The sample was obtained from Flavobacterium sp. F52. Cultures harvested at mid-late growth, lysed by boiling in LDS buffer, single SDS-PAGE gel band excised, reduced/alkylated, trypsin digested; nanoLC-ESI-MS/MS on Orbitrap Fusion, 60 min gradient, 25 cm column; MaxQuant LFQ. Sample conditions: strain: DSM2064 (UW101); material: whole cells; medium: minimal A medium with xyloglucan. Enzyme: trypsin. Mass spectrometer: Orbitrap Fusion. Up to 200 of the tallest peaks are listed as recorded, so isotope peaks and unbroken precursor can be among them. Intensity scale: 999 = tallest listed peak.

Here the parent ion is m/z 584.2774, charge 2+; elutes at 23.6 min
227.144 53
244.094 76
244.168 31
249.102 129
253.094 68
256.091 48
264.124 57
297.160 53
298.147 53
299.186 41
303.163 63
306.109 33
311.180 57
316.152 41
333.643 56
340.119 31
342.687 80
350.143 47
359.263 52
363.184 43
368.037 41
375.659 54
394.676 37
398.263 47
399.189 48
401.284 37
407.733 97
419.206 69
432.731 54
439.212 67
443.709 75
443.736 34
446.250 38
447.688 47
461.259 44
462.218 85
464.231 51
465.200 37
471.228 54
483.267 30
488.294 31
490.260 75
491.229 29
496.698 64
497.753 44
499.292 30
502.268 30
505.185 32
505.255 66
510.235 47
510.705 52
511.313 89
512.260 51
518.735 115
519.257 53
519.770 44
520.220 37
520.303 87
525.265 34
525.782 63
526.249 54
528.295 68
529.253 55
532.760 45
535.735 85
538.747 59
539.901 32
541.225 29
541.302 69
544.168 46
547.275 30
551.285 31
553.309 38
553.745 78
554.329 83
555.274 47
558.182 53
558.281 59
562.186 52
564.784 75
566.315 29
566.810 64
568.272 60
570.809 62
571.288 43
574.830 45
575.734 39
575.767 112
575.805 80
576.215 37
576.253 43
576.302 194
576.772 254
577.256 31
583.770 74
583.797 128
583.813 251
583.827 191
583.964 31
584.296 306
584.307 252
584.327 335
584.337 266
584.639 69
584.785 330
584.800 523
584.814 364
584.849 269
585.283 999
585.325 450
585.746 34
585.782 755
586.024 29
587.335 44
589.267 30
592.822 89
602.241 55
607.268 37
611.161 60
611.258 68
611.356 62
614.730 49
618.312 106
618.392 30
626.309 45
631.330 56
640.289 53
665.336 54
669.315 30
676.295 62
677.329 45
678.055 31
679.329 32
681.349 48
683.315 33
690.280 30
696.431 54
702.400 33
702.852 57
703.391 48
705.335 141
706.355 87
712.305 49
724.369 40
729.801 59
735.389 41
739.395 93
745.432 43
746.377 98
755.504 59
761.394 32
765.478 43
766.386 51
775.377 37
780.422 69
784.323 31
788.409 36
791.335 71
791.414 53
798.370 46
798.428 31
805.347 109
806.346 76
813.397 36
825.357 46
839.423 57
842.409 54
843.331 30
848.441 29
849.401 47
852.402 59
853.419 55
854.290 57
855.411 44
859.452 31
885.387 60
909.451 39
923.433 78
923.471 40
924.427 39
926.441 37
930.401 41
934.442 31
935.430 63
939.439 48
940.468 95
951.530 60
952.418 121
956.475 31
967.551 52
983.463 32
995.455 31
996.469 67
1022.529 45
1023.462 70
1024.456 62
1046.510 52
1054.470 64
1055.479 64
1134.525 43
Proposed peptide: IDSFSGIGDEK
Confidence: 0.90
Mods: none | Calculated mass: 1166.5455 Da | Bonds covered: 6 of 10 | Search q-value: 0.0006 | Stretches of unproven order: I7-K11
Matched peaks:
618.312 → y6
705.335 → y7
852.402 → y8
939.439 → y9
1054.470 → y10
316.152 → b3
607.268 → b6
518.735 → y10-H2O++
589.267 → b6-H2O
575.767 → prec-NH3++
1055.479 → y10 iso1